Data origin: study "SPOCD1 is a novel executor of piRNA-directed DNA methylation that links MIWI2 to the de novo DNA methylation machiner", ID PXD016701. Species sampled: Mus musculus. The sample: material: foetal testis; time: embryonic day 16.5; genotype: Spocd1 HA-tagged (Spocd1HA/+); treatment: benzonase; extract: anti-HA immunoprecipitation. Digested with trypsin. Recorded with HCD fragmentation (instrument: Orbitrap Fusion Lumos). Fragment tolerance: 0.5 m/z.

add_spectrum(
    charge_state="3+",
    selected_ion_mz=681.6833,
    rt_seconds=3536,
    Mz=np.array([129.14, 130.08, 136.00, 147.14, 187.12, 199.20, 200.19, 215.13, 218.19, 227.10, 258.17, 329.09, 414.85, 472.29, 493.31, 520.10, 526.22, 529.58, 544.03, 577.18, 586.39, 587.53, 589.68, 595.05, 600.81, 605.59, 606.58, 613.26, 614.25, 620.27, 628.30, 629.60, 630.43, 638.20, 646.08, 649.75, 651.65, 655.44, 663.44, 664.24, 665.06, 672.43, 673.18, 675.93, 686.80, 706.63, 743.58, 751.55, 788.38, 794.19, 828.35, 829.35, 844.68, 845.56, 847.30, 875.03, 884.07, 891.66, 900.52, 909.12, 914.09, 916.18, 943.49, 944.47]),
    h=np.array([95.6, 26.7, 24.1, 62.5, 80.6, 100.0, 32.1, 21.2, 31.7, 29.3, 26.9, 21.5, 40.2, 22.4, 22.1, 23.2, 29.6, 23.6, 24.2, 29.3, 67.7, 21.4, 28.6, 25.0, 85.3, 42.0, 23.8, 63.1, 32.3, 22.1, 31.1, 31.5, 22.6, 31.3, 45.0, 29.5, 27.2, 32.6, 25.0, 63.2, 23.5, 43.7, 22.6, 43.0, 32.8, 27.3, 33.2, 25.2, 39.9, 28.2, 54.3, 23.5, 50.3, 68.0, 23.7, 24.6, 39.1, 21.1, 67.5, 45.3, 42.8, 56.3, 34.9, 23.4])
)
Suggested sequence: LDELRDQDAAKAQELEAK
Assignment confidence: 0.99
PTMs: none
Calculated mass: 2042.0280 Da
Cleavages seen: 6 of 17
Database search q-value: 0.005
From protein: Surfeit locus protein 6 (Surf6, P70279)
Taxon: Mus musculus
Neutral mass: 2042.028 Da
Residues whose order the peaks leave open: L1-D6, Q7-D8, A9-K11, Q13-E16
Fragment matches:
- 129.14: y1-18
- 147.14: y1
- 218.19: y2
- 329.09: y3-18
- 493.31: b8(2+)
- 529.58: y10(2+)
- 628.30: b11(2+)
- 651.65: y12(2+)
- 664.24: b12(2+)
- 675.93: parent-18(3+)
- 788.38: y7